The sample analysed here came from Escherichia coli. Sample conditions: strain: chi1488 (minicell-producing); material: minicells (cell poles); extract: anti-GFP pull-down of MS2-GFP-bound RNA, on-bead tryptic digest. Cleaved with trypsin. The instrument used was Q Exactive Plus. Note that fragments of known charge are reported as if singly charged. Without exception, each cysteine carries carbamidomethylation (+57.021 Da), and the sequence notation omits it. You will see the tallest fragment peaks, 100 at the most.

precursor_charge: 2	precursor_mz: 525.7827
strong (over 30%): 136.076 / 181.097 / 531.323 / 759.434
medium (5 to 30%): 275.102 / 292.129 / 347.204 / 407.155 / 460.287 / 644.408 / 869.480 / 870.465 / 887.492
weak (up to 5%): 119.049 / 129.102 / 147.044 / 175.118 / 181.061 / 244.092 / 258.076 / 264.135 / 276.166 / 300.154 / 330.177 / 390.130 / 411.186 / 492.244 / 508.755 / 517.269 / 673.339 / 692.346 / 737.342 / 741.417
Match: AGYSLVVADR
Match confidence: 75%
Alternatives: none close
Measured neutral mass: 1049.551 Da
Annotated peaks:
- 136.076: imm(Y)
- 175.118: y1
- 264.135: a3
- 292.129: b3
- 492.244: b5
- 517.269: parent-17^2+
- 741.417: y7-18
- 759.434: y7